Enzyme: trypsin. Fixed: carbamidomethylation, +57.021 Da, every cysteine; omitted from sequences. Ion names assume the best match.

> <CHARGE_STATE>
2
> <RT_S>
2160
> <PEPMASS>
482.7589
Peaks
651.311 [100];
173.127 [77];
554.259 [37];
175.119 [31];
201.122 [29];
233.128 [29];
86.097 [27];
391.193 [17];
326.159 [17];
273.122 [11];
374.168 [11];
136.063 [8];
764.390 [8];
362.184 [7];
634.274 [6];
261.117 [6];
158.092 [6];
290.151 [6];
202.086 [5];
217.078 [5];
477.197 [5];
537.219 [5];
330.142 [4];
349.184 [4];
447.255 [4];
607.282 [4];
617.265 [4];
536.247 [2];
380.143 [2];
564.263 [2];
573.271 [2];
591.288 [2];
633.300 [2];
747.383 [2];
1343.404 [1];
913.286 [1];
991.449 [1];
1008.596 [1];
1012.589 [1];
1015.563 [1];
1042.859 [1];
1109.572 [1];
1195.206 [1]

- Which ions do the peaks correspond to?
  651.311 y5, 173.127 a2, 554.259 y4, 175.119 y1, 201.122 b2, 86.097 L/I immonium, 326.159 y5^2, 273.122 y2-17, 764.390 y6, 158.092 y1-17, 477.197 int. PTYD, 536.247 y4-18, 380.143 int. TYD, 633.300 y5-18

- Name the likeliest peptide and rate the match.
  VTLPTYDR
Certainty: 0.98